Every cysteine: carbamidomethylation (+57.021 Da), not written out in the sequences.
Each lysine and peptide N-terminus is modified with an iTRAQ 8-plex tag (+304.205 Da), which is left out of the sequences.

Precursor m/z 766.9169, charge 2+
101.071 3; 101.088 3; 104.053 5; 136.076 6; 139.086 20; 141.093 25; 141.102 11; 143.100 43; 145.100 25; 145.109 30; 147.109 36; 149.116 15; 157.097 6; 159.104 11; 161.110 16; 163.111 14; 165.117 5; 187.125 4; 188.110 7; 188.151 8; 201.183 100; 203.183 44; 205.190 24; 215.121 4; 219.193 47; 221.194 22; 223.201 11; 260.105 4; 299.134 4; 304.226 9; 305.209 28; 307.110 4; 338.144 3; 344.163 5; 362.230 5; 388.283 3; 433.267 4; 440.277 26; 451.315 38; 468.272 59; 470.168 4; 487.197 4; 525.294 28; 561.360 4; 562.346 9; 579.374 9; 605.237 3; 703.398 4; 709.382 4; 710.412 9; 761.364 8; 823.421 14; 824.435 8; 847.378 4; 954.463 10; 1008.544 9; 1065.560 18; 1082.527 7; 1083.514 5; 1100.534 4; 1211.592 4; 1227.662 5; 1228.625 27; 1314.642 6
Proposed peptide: YGPSNMQK [very high, 99%]
PTMs: only the fixed ones | Formula: C53[13C]14H109N17[15N]2O19S | Calculated mass: 1531.8278 Da | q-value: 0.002
Fragment matches: {"imm(Q)": 101.071, "imm(M)": 104.053, "imm(Y)": 136.076, "internal PSN": 299.134, "whole tag": 305.209, "a1": 440.277, "y1": 451.315, "b1": 468.272, "b2": 525.294, "y2-18": 561.360, "y2-17": 562.346, "y2": 579.374, "b4": 709.382, "y3": 710.412, "b5": 823.421, "b6": 954.463, "y6": 1008.544, "y7": 1065.560, "b7": 1082.527}

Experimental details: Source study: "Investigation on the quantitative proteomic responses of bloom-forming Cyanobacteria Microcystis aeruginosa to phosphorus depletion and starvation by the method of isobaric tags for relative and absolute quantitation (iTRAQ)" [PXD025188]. Species sampled: Microcystis aeruginosa. Recorded for this sample: strain: FACHB-905; material: cells; medium: BG-11 with varied phosphorus; time: 7 days; mixed conditions: phosphorus 5.4 mg/L (2 replicates), 0.054 mg/L (3 replicates), 0 mg/L (3 replicates); fraction: SCX fraction 8. Protease used: trypsin. Setup: Q Exactive HF, HCD.